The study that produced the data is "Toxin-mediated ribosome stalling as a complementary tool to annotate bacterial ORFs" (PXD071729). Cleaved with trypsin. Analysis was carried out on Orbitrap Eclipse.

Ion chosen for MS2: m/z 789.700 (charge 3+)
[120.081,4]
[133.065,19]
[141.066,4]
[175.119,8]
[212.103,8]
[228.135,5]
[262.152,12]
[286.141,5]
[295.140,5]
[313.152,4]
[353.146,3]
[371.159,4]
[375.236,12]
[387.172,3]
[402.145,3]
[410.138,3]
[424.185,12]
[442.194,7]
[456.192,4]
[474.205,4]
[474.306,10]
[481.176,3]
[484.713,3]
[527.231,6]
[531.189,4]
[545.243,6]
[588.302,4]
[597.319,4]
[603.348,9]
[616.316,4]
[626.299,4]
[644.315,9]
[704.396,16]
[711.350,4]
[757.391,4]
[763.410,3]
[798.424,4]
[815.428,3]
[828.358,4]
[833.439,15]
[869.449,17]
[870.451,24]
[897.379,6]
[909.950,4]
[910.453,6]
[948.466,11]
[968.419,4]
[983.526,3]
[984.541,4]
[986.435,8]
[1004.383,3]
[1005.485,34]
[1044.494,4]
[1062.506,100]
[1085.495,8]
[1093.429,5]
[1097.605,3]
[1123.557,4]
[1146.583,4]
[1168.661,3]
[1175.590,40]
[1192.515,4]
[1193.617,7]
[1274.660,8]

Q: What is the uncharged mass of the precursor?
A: Neutral mass: 2366.078 Da; formula: (m/z − 1.00728) × 3.

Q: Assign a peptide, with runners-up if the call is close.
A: AC(cam)ATEPTGM(ox)SAVLGGDETEVLSR (confidence 99%)

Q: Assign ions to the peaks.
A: y10 = 1062.506 | y11 = 1175.590 | y9 = 1005.485 | y6 = 704.396 | y7 = 833.439 | y3 = 375.236 | y2 = 262.152 | y8 = 948.466 | y4 = 474.306 | y5 = 603.348 | y12 = 1274.660 | y1 = 175.119 | internal LGG = 228.135 | b11 = 1093.429 | y10-H2O = 1044.494 | b12 = 1192.515 | y11 2+ = 588.302 | y7-H2O = 815.428 | b10-H2O = 1004.383

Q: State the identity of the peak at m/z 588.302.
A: m/z 588.302: y11 2+, the last 11 residues (LGGDETEVLSR), charge 2+.